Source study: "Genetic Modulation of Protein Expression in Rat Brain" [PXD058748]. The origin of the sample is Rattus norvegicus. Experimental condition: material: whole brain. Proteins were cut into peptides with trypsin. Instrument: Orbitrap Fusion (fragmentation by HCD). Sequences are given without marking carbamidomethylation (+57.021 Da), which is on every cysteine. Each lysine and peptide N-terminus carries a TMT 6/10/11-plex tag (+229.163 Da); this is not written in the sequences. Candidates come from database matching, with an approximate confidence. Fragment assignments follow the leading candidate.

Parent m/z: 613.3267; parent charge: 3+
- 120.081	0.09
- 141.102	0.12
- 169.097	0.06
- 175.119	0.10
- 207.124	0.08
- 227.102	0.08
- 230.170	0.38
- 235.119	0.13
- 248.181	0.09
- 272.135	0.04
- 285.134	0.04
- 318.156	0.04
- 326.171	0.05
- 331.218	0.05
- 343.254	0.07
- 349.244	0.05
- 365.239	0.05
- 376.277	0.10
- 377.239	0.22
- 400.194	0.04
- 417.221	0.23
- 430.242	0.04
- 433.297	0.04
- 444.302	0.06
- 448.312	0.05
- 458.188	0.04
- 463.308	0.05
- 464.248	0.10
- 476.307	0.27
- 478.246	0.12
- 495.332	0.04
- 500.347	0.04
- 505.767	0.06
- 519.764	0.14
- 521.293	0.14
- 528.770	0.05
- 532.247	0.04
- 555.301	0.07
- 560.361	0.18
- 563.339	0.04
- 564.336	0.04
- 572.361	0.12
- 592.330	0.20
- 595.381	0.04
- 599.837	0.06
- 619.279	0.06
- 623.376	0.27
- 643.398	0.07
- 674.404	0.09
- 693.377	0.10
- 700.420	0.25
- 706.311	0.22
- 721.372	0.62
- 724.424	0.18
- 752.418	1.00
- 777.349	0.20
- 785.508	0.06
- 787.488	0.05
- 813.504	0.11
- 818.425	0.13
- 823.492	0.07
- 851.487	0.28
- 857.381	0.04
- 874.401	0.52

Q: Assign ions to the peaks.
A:
175.119,y1 +R
417.221,y3 +QN
532.247,y4 +D
619.279,y5 +S
706.311,y6 +S
777.349,y7 +A
874.401,y8 +P
377.239,b1 +F
476.307,b2 +V
623.376,b3 +F
752.418,b4 +E
851.487,b5 +V
272.135,y2-NH3
400.194,y3-NH3
857.381,y8-NH3
349.244,a1
448.312,a2
595.381,a3
724.424,a4
823.492,a5
141.102,int PA-CO
169.097,int PA
458.188,int PASSD
120.081,immonium F
230.170,cleaved tag

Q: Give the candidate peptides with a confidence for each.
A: {"FVFEVIPASSDQNR": "99%"}

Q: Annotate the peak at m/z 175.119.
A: The identity of the m/z 175.119 peak is y1: the last residue (R), charge 1+.

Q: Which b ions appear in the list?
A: b1, b2, b3, b4 and b5.

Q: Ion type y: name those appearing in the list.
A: y1, y3, y4, y5, y6, y7 and y8.